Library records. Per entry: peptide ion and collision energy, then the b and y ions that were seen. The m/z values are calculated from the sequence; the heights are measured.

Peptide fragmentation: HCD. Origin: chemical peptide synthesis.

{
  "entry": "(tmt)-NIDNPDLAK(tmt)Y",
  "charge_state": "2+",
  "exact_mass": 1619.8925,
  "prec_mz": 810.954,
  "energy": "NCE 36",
  "data": [[344.213,54,"b1"],[457.297,21,"b2"],[539.339,30,"y2"],[572.324,100,"b3"],[610.376,30,"y3"],[686.367,51,"b4"],[720.417,21,"b9 2+"],[723.460,53,"y4"],[783.420,6,"b5"],[838.487,9,"y5"],[898.447,58,"b6"],[935.540,58,"y6"],[1011.531,18,"b7"],[1049.583,39,"y7"],[1082.568,19,"b8"],[1164.610,18,"y8"],[1277.694,7,"y9"]]
}

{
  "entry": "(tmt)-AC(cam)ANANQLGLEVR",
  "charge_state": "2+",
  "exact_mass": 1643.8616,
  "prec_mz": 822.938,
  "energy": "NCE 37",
  "data": [[175.119,69,"y1"],[274.187,100,"y2"],[301.207,51,"b1"],[403.230,8,"y3"],[461.238,47,"b2"],[516.314,6,"y4"],[532.275,29,"b3"],[573.336,22,"y5"],[646.318,55,"b4"],[686.420,16,"y6"],[717.355,39,"b5"],[831.398,45,"b6"],[928.521,16,"y8"],[959.457,51,"b7"],[999.558,20,"y9"],[1072.541,18,"b8"],[1113.601,24,"y10"],[1129.562,27,"b9"],[1184.638,24,"y11"],[1242.646,8,"b10"],[1344.669,39,"y12"],[1371.689,14,"b11"],[1470.757,16,"b12"]]
}

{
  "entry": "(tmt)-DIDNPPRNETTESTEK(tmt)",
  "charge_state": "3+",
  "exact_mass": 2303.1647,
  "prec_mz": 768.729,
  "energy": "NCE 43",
  "data": [[345.197,59,"b1"],[376.276,39,"y1"],[458.281,16,"b2"],[505.318,13,"y2"],[519.282,5,"b7 2+"],[573.308,100,"b3"],[576.304,3,"b8 2+"],[577.293,4,"y8 2+"],[606.366,9,"y3"],[640.825,3,"b9 2+"],[687.351,54,"b4"],[693.398,19,"y4"],[712.365,2,"y10 2+"],[760.891,3,"y11 2+"],[784.404,4,"b5"],[806.394,4,"b12 2+"],[809.418,12,"y12 2+"],[822.441,6,"y5"],[849.910,2,"b13 2+"],[866.439,24,"y13 2+"],[923.488,8,"y6"],[980.495,5,"y15 2+"],[1024.536,5,"y7"],[1267.621,3,"y9"]]
}

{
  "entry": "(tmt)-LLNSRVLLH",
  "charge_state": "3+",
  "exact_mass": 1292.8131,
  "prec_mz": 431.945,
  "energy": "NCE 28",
  "data": [[156.077,47,"y1"],[269.161,3,"y2"],[343.254,5,"b1"],[382.245,1,"y3"],[407.261,6,"b5 2+"],[456.338,2,"b2"],[456.795,6,"b6 2+"],[481.313,2,"y4"],[513.337,45,"b7 2+"],[569.879,100,"b8 2+"],[570.381,56,"b3"],[1025.667,3,"b7"]]
}

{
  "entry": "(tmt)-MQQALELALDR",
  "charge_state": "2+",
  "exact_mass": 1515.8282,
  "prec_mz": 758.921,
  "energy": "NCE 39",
  "data": [[175.119,100,"y1"],[290.146,6,"y2"],[361.211,37,"b1"],[403.230,5,"y3"],[474.267,8,"y4"],[489.269,25,"b2"],[587.351,28,"y5"],[617.328,25,"b3"],[688.365,42,"b4"],[716.394,8,"y6"],[801.449,26,"b5"],[829.478,9,"y7"],[900.515,17,"y8"],[930.492,55,"b6"],[1028.573,15,"y9"],[1043.576,20,"b7"],[1114.613,19,"b8"],[1156.632,20,"y10"],[1227.697,2,"b9"],[1342.724,17,"b10"]]
}

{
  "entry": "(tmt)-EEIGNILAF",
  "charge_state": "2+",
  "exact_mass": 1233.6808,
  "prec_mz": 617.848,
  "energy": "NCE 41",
  "data": [[166.086,10,"y1"],[237.123,4,"y2"],[359.213,4,"b1"],[488.255,15,"b2"],[601.339,12,"b3"],[658.361,22,"b4"],[772.404,100,"b5"],[885.488,18,"b6"]]
}

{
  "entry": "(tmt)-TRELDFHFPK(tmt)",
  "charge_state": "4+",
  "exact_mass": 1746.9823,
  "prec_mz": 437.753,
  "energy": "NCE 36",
  "data": [[237.168,19,"y2 2+"],[244.163,1,"b2 2+"],[308.684,2,"b3 2+"],[365.226,1,"b4 2+"],[376.276,31,"y1"],[422.740,100,"b5 2+"],[473.328,71,"y2"],[496.274,31,"b6 2+"],[564.804,19,"b7 2+"],[620.397,3,"y3"],[844.473,18,"b5"],[991.541,11,"b6"]]
}

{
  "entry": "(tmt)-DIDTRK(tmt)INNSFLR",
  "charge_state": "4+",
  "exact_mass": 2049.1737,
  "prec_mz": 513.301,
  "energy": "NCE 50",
  "data": [[175.119,88,"y1"],[288.203,15,"y2"],[345.197,100,"b1"],[415.732,3,"b5 2+"],[435.271,9,"y3"],[458.281,25,"b2"],[472.285,2,"b8 3+"],[493.298,12,"y10 3+"],[510.300,2,"b9 3+"],[522.303,20,"y4"],[573.308,76,"b3"],[610.869,3,"y8 2+"],[636.346,9,"y5"],[674.356,3,"b4"],[750.389,15,"y6"],[830.457,3,"b5"],[863.473,8,"y7"]]
}

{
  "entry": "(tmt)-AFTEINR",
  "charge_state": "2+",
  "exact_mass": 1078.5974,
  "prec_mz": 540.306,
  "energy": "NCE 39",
  "data": [[175.119,100,"y1"],[289.162,11,"y2"],[301.207,44,"b1"],[402.246,42,"y3"],[448.276,25,"b2"],[549.323,29,"b3"],[632.336,10,"y5"],[678.366,86,"b4"],[779.405,16,"y6"],[791.450,16,"b5"],[905.493,13,"b6"]]
}

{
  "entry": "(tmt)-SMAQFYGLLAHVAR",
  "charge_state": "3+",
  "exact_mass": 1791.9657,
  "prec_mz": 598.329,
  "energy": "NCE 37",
  "data": [[175.119,21,"y1"],[241.645,14,"y4 2+"],[246.156,7,"y2"],[277.164,8,"y5 2+"],[317.202,4,"b1"],[333.706,8,"y6 2+"],[345.224,13,"y3"],[390.248,2,"y7 2+"],[418.759,3,"y8 2+"],[448.243,15,"b2"],[482.283,28,"y4"],[500.290,3,"y9 2+"],[519.280,41,"b3"],[553.320,56,"y5"],[647.338,100,"b4"],[666.405,45,"y6"],[779.489,13,"y7"],[794.407,57,"b5"],[836.510,67,"y8"],[957.470,8,"b6"],[999.573,26,"y9"],[1014.492,38,"b7"],[1127.576,10,"b8"],[1146.642,8,"y10"]]
}